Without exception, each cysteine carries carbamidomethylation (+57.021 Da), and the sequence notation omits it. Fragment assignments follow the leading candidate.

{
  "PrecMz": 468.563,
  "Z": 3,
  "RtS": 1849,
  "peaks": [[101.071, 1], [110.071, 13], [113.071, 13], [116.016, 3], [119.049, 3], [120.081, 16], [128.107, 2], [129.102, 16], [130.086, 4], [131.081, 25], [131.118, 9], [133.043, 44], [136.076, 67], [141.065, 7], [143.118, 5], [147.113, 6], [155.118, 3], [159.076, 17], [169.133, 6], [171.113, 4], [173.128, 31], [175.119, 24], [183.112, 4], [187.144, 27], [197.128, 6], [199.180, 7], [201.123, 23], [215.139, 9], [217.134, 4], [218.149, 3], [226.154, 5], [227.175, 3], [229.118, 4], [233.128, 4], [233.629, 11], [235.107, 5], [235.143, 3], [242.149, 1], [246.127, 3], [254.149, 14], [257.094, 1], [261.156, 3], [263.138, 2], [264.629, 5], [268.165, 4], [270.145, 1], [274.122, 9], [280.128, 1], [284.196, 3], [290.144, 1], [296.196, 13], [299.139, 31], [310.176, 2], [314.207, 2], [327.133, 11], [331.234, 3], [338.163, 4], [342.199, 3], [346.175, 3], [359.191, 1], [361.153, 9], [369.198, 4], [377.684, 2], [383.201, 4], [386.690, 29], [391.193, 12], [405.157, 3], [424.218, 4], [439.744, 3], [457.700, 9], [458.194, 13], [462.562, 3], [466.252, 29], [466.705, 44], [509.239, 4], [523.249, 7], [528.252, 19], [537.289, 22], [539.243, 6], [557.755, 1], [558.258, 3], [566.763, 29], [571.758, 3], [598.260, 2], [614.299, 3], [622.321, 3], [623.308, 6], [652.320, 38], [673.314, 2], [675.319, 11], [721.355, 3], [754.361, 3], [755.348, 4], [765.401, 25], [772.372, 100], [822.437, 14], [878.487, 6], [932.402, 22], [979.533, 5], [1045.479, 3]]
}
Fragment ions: {"110.07": "immonium H", "120.08": "immonium F", "131.08": "a2", "133.04": "immonium C(cam)", "141.07": "b2-H2O", "159.08": "b2", "173.13": "internal-LS-CO", "175.12": "y1", "183.11": "internal-LS-H2O", "187.14": "internal-TL-CO", "197.13": "internal-TL-H2O", "201.12": "internal-LS", "215.14": "internal-TL", "246.13": "internal-LC-CO", "254.15": "b3-H2O", "264.63": "y4++", "274.12": "internal-LC", "290.14": "y2", "296.20": "internal-LSL-H2O", "314.21": "internal-LSL", "338.16": "y5++", "359.19": "b4", "361.15": "internal-SLC", "377.68": "y6-H2O++", "386.69": "y6++", "391.19": "y3", "405.16": "internal-CPF", "457.70": "y7-H2O++", "458.19": "y7-NH3++", "462.56": "prec-H2O+++", "466.71": "y7++", "523.25": "y8++", "528.25": "y4", "557.76": "y9-H2O++", "566.76": "y9++", "598.26": "internal-PFHTD", "614.30": "b6-H2O", "623.31": "y10++", "675.32": "y5", "754.36": "y6-H2O", "755.35": "y6-NH3", "772.37": "y6", "932.40": "y7", "1045.48": "y8"}
Peptide call: GTLSLCPFHTDR
Reliability: confident, 99%
PTMs: only the fixed ones
Molecular formula: C60H94N18O19S
Calculated mass: 1402.6663 Da
Bonds covered: 10 of 11
Source protein: 26S proteasome non-ATPase regulatory subunit 2 (NEZAVI_LOCUS13276, A0A9P0MVE6)
Taxon: Nezara viridula
Order not fixed by the main ion series: G1-T2
Another precursor seems to contribute: YYVTIIDAPGHR (3+, m/z 468.91): b2 327.13, y3 369.20, y4 466.25, y5 537.29, y6 652.32, y7 765.40, y8 878.49, y9 979.53

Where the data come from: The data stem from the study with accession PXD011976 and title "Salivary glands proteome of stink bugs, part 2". Sample source (organism): Nezara viridula. The sample: material: salivary glands; sex and stage: mature female; extract: soluble protein extract, trypsin digest. The proteins underwent trypsin digestion. Instrument | Q Exactive Plus.